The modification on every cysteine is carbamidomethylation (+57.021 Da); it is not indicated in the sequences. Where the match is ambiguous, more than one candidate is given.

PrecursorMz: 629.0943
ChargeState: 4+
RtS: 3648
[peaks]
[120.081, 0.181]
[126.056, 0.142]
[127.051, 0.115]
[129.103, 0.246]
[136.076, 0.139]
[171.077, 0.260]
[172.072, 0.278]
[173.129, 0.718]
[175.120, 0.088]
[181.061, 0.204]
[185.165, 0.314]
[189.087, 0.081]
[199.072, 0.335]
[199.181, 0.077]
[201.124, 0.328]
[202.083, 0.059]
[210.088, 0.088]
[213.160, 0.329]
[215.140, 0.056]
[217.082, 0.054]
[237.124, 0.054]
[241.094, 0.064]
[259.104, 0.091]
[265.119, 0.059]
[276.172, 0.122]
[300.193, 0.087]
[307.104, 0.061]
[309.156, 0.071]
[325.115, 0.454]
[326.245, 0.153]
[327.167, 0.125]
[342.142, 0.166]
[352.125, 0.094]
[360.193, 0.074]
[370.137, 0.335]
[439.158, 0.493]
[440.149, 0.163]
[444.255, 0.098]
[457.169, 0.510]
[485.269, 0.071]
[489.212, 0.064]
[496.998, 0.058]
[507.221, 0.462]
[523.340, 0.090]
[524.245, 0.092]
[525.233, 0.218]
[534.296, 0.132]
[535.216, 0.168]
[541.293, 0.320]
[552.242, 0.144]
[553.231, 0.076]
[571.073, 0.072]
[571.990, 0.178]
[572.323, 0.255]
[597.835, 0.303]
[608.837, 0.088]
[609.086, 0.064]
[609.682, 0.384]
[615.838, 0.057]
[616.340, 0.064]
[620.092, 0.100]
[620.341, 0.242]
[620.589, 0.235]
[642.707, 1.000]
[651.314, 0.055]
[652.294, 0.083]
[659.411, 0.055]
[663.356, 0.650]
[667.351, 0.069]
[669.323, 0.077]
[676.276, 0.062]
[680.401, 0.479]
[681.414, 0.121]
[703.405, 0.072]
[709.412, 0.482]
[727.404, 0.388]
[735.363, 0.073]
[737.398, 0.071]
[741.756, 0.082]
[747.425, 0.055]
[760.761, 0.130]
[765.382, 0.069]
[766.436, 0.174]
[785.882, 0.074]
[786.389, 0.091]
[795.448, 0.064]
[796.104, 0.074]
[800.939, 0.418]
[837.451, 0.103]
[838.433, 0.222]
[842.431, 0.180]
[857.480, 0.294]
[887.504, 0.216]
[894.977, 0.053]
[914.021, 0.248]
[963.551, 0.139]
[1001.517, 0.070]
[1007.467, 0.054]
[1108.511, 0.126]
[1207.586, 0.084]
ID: ESGNSIVLLFKMISTRAASGLYR (prob. 0.99)
Mods: none | Precursor mass error: +0.4 ppm | Intensity explained: 58% | Bond coverage: 15 of 22 | Protein's organism: Homo sapiens | Residues whose order the peaks leave open: S14-R16, A17-Y22
Fragment ions:
- imm(F), 120.08
- imm(Y), 136.08
- int(GN), 172.07
- int(SI-CO), 173.13
- y1+, 175.12
- int(IV-CO), 185.17
- a2+, 189.09
- b2-H2O+, 199.07
- int(SI), 201.12
- int(NS), 202.08
- int(IV), 213.16
- b2+, 217.08
- int(SGN-H2O), 241.09
- int(SGN), 259.10
- int(FK), 276.17
- int(SIV), 300.19
- int(IVL), 326.25
- y7-H2O++, 360.19
- b4-H2O+, 370.14
- b5-H2O+, 457.17
- y13+++, 485.27
- y14+++, 534.30
- y10++, 541.29
- y15+++, 571.99
- y15+++ 13C, 572.32
- y11++, 597.84
- y16+++, 609.68
- y17+++, 642.71
- y12++, 663.36
- b7-H2O+, 669.32
- y18+++, 680.40
- y19+++, 709.41
- y13++, 727.40
- y7+, 737.40
- y20+++, 747.43
- y21+++, 766.44
- y22+++, 795.45
- y14++, 800.94
- y15++, 857.48
- y16++, 914.02
- y17++, 963.55

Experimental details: Derived from Homo sapiens. The protein sample was treated with trypsin for digestion. The spectra were recorded with HCD fragmentation.